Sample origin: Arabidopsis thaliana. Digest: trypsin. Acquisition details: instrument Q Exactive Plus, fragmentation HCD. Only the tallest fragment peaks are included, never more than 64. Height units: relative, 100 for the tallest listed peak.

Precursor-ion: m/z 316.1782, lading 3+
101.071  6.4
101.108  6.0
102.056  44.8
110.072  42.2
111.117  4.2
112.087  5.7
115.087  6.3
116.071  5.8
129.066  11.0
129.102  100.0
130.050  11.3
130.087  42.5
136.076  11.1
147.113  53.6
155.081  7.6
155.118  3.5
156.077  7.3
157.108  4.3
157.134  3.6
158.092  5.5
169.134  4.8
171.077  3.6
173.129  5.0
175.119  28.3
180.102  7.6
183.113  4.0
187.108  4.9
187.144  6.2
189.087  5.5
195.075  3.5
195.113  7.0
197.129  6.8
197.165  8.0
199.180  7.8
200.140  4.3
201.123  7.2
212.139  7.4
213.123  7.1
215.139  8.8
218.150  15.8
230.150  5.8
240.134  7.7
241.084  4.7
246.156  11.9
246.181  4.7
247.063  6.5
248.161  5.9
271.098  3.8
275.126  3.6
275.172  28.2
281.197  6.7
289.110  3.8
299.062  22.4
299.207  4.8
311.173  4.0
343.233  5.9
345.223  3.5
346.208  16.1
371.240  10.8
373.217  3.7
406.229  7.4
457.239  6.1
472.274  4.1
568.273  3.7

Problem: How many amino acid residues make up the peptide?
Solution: Its length is 9 residues.

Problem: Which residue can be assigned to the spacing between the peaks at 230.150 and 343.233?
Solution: The spacing comes out at 113.083. That corresponds to leucine or isoleucine (L/I), residue mass 113.084.

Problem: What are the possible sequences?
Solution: KTLEEAGAK
How sure: 99%

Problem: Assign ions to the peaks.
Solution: 147.113 y1, 218.150 y2, 275.172 y3, 346.208 y4, 230.150 b2, 343.233 b3, 472.274 b4, 129.102 y1-18, 130.087 y1-17, 200.140 y2-18, 201.123 y2-17, 457.239 y5-18, 212.139 b2-18, 213.123 b2-17, 101.108 a1, 102.056 imm(E)

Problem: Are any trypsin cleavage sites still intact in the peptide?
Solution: 1, located after K1.

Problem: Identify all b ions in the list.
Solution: b2, b3 and b4.

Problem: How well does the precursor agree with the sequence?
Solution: Using the theoretical m/z of 316.1783, one obtains an error of -0.4 ppm.